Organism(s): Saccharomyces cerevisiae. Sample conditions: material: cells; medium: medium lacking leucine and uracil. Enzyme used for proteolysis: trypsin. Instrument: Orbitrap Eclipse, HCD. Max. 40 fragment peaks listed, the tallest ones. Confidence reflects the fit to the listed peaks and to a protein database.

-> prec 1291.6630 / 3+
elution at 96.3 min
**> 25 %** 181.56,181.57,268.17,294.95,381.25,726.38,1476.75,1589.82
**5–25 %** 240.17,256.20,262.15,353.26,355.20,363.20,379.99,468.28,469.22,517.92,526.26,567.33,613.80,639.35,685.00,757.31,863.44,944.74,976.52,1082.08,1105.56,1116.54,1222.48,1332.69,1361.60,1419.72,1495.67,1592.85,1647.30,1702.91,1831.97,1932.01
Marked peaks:
- 262.15: y2
- 355.20: int(SPK[Acetyl])
- 363.20: y3
- 381.25: int(PK[Acetyl]I)
- 468.28: b4
- 526.26: y4
- 567.33: int(PK[Acetyl]IW)
- 639.35: y5
- 726.38: y6
- 863.44: y7
- 976.52: y8
- 1105.56: y9
- 1332.69: y11
- 1419.72: y12
- 1476.75: y13
- 1589.82: y14
- 1702.91: y15
- 1932.01: y17
Call: ISPK[Acetyl]IWC[Carbamidomethyl]AGAGTAADTEAVTQLIGSNIELHSLYTSR, probability 90%
Modifications: acetylation on K4 and carbamidomethylation on C7 | Calculated mass: 3871.9415 Da | Explained intensity: 42% | Bond coverage: 15 of 35 | Protein match: Proteasome subunit beta type-2 (PUP1, P25043) | Residues: 66-101 | Taxon: Saccharomyces cerevisiae | Precursor neutral mass: 3871.967 Da | Residues the ladder does not order: I1-K4, I5-V19, T20-Q21, N26-I27, S35-R36